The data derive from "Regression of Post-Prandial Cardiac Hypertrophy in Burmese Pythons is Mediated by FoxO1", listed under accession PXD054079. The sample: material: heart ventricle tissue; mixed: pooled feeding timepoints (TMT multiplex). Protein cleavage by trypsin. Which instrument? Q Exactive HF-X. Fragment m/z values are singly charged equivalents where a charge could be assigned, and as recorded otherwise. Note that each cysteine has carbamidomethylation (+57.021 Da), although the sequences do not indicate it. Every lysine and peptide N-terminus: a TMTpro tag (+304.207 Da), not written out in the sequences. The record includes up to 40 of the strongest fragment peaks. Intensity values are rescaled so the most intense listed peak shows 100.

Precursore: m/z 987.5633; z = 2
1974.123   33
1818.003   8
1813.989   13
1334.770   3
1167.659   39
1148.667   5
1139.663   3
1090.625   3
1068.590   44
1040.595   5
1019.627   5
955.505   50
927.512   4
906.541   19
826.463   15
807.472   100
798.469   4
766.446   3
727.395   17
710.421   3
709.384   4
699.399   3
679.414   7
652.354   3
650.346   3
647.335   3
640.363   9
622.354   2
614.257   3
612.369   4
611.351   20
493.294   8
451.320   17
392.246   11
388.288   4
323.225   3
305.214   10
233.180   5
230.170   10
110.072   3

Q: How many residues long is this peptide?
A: It contains 12 residues.

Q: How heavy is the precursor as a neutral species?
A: Mass (neutral) 1973.112 Da, computed as (m/z − 1.00728) × 2.

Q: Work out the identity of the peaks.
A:
- y1 +K, 451.320
- y2 +C, 611.351
- y3 +V, 710.421
- y4 +P, 807.472
- y5 +V, 906.541
- y6 +I, 1019.627
- y7 +E, 1148.667
- y9 +SV, 1334.770
- b1 +S, 392.246
- b2 +T, 493.294
- b3 +F, 640.363
- b4 +S, 727.395
- b5 +V, 826.463
- b6 +E, 955.505
- b7 +I, 1068.590
- b8 +V, 1167.659
- b3-H2O, 622.354
- b4-H2O, 709.384
- a3, 612.369
- a4, 699.399
- a5, 798.469
- a6, 927.512
- a7, 1040.595
- a8, 1139.663
- parent, 1974.123
- whole tag, 305.214

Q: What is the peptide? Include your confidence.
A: STFSVEIVPVCK (confidence 99%)

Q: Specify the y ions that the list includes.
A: y1, y2, y3, y4, y5, y6, y7 and y9.

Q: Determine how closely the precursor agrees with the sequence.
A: The calculated value is m/z 987.5649, and the resulting error is -1.6 ppm.